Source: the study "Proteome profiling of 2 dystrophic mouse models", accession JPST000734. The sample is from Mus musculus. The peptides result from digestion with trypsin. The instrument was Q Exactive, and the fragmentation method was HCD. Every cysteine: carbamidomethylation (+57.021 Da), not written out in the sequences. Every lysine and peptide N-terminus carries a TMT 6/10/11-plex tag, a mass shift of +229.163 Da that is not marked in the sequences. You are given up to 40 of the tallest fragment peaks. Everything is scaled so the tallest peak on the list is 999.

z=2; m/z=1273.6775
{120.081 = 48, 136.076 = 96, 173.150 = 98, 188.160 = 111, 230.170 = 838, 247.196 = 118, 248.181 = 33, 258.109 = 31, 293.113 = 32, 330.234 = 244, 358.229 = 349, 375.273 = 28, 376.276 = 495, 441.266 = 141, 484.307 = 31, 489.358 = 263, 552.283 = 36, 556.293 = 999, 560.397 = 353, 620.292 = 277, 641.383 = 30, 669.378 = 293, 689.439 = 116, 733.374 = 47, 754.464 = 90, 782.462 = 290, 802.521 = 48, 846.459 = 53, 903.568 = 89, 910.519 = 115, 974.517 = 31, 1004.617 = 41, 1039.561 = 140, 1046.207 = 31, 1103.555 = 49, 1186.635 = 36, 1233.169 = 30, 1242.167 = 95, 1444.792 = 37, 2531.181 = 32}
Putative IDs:
1. QM[+15.9949]DLLQEFYETTLEALK (high)
PTMs: oxidation on M2; Intensity explained: 87%; Bond coverage: 13 of 16; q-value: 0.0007; From protein: COP9 signalosome complex subunit 2 (Cops2, P61202); Residues: 124-140; Protein's organism: Mus musculus
Fragment ions:
120.081: imm F
136.076: imm Y
230.170: whole tag
258.109: int(QE)
293.113: int(YE)
330.234: a1
358.229: b1
376.276: y1
441.266: b2-CH4SO
489.358: y2
556.293: b3-CH4SO
560.397: y3
620.292: b3
669.378: b4-CH4SO
689.439: y4
733.374: b4
782.462: b5-CH4SO
802.521: y5
846.459: b5
903.568: y6
910.519: b6-CH4SO
974.517: b6
1004.617: y7
1039.561: b7-CH4SO
1103.555: b7
1186.635: b8-CH4SO